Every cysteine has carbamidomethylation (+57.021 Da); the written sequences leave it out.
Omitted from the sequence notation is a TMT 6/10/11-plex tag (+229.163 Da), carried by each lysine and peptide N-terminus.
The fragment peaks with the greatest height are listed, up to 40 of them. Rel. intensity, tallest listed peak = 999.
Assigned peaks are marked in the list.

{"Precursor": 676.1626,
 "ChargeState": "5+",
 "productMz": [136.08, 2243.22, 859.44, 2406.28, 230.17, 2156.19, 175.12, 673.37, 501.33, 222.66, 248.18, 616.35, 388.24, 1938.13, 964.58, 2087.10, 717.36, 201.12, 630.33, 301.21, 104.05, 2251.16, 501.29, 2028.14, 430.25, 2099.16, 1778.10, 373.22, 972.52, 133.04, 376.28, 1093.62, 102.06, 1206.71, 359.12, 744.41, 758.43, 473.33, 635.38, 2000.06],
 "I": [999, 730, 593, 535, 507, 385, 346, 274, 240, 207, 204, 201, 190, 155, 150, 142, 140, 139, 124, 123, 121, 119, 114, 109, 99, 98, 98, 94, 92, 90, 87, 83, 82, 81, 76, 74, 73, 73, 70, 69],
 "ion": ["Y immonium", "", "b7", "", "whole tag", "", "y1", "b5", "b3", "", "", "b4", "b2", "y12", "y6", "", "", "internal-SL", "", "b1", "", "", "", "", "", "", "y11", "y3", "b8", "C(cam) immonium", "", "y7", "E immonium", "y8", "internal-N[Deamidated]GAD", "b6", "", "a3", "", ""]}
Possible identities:
1. ASLN[Deamidated]GADIYSGCCTLKIEYAKPTR (very high, 99%)
Mods: deamidation on N4 | Share of listed intensity explained: 58% | Bond coverage: 15 of 23 | Source protein: Heterogeneous nuclear ribonucleoprotein L (HNRNPL, P14866) | Residues: 249-272 | Order taken from the database: Y9-C12, T14-K16, Y19-K21, P22-T23

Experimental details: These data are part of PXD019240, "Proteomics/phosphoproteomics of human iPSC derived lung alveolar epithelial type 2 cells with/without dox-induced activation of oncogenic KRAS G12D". Species of origin: Homo sapiens. Experimental condition: strain: iPSC line with NKX2-1 GFP and SFTPC tdTomato reporters; material: iPSC-derived alveolar epithelial type 2 cells; genotype: doxycycline-inducible KRAS G12D in AAVS1; extract: whole proteome; tmt mix: doxycycline vs vehicle. The peptides result from digestion with trypsin. These spectra were measured on Q Exactive HF-X. Note that fragments of known charge are reported as if singly charged.